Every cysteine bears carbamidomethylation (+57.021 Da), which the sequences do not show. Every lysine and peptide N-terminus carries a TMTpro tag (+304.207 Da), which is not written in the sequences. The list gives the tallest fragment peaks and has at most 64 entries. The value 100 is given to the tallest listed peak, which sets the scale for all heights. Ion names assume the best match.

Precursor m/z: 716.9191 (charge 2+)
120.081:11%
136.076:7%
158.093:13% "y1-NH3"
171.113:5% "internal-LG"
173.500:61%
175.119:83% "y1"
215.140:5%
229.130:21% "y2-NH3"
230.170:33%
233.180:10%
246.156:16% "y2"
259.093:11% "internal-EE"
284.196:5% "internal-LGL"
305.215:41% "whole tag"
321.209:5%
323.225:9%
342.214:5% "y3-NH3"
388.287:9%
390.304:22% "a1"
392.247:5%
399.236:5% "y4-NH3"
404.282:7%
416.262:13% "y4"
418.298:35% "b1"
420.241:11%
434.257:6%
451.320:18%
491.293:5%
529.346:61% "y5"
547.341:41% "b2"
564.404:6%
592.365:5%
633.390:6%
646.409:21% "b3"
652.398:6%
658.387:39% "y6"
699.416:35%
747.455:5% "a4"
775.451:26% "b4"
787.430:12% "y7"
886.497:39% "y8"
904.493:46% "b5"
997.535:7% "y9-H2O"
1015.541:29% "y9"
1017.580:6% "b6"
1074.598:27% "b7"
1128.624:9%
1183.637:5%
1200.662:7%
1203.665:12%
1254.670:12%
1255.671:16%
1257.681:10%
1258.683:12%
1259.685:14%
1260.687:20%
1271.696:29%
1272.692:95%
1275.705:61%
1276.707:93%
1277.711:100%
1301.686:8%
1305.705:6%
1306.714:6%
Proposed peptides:
1. LEVEELGLAR	very high, 99%
Molecular formula: C57[13C]7H110N14[15N]2O20 | Calculated monoisotopic mass: 1431.8258 Da | Precursor error: -1.5 ppm | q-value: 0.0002 | From protein: Testis-specific Y-encoded-like protein 5 (Tspyl5, D3ZLU5) | Protein's organism: Rattus norvegicus

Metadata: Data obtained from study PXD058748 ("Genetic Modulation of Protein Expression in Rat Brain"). Sample: Rattus norvegicus. Sample details: material: whole brain. Cleavage enzyme: trypsin. The measurements used Orbitrap Fusion as the mass spectrometer and HCD for fragmentation.